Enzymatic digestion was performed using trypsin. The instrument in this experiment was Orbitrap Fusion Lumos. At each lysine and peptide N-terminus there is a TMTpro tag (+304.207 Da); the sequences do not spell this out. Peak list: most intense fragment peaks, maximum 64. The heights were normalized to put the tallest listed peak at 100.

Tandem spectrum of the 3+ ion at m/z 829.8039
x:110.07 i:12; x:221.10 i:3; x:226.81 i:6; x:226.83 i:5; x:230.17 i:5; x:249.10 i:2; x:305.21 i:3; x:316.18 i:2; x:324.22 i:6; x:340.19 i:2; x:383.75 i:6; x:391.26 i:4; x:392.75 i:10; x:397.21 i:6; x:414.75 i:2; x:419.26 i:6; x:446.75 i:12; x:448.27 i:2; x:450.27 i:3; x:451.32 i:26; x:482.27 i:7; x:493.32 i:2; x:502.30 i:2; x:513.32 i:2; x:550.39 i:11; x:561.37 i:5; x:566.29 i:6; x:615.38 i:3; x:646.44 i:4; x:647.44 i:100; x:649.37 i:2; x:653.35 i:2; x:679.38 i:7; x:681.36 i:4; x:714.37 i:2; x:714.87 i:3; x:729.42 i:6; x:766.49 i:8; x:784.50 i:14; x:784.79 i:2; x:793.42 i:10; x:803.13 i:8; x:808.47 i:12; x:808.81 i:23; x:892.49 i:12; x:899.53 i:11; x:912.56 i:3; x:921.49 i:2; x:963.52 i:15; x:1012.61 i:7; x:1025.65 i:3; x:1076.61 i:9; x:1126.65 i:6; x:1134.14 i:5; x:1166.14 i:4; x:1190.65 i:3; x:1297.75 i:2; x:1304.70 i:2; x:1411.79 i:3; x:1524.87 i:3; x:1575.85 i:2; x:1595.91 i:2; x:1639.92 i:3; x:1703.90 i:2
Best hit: NM[Oxidation]INVALNNGTLQHPVK
How sure: 99%
Modifications: oxidation on M2; Chemical formula: C96[13C]14H185N27[15N]4O31S; Monoisotopic mass: 2486.3925 Da; Error: -1.0 ppm; Matched intensity: 77%; Backbone bonds with an ion: 15 of 16; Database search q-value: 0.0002; Residues the ladder does not order: G10-T11
Fragment assignments:
ion	m/z
immonium H	110.07
whole tag	305.21
y3++	324.22
a1+	391.26
y4++	392.75
b1+	419.26
y5-NH3++	448.27
y1+	451.32
b2-CH4SO+	502.30
y6++	513.32
y2+	550.39
b2+	566.29
b3-CH4SO+	615.38
y3+	647.44
b3+	679.38
b4-CH4SO+	729.42
y4-H2O+	766.49
y4+	784.50
b4+	793.42
precursor-CH4SO+++	808.47
precursor-CH4SO+++ iso1	808.81
b5+	892.49
b6-CH4SO+	899.53
y5+	912.56
b6+	963.52
b7-CH4SO+	1012.61
y6+	1025.65
b7+	1076.61
b8-CH4SO+	1126.65
b8+	1190.65
y9+	1297.75
b9+	1304.70
y10+	1411.79
y11+	1524.87
b12+	1575.85
y12+	1595.91
b13-CH4SO+	1639.92
b13+	1703.90